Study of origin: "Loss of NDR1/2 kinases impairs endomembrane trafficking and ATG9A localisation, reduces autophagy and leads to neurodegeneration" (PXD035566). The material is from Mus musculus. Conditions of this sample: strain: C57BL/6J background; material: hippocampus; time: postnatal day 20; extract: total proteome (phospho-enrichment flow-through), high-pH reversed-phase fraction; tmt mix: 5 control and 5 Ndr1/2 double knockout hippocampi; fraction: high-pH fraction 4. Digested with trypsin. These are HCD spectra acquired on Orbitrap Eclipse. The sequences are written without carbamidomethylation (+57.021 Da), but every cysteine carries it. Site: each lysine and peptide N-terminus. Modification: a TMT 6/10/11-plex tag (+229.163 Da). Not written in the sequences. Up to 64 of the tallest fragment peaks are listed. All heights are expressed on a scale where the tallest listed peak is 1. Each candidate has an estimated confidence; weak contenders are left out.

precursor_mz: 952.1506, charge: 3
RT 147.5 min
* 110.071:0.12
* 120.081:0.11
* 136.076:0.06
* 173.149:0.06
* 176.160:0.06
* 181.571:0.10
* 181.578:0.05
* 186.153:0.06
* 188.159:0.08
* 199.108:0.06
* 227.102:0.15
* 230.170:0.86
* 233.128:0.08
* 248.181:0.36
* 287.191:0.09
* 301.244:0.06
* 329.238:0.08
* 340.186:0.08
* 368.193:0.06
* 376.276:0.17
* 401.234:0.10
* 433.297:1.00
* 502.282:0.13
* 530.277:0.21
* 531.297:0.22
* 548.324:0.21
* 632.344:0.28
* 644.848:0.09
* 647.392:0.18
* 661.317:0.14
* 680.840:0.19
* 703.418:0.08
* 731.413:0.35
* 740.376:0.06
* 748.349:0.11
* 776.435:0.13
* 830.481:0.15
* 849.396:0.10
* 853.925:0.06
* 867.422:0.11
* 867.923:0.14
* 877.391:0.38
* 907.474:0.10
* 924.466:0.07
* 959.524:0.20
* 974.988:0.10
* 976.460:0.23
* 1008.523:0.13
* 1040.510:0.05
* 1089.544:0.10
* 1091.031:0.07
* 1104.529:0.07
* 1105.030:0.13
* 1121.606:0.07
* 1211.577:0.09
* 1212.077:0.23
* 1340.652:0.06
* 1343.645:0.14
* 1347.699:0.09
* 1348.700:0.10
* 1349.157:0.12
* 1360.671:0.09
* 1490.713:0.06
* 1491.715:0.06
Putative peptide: GNEMSEVLRDFPELTMEVDGK
Confidence: 0.99
Alternatives: n/a
Molecular formula: C117[13C]8H202N28[15N]2O41S2; Theoretical neutral mass: 2853.4294 Da; Matched intensity: 69%; Cleavages seen: 18 of 20; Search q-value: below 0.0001; Protein's organism: Mus musculus; Observed mass: 2853.430 Da; Order taken from the database: R9-D10, P12-E13
Peak annotations: y1 +K at 376.276, y2 +G at 433.297, y3 +D at 548.324, y4 +V at 647.392, y5 +E at 776.435, y6 +M at 907.474, y7 +T at 1008.523, y8 +L at 1121.606, y10 +PE at 1347.699, b1 +G at 287.191, b2 +N at 401.234, b3 +E at 530.277, b4 +M at 661.317, b5 +S at 748.349, b6 +E at 877.391, b7 +V at 976.460, b8 +L at 1089.544, b10 +RD at 1360.671, b10++ at 680.840, b13++ +FPE at 867.422, b17++ at 1104.529, b19++ +VD at 1211.577, y3-NH3 at 531.297, b10-NH3 at 1343.645, b11-NH3 at 1490.713, a3 at 502.282, a6 at 849.396, internal PE-CO at 199.108, internal PE at 227.102, internal PEL at 340.186, imm F at 120.081, tag ion at 230.170, b13++ iso1 at 867.923, b17++ iso1 at 1105.030, b19++ iso1 at 1212.077, y10 iso1 at 1348.700, b11-NH3 iso1 at 1491.715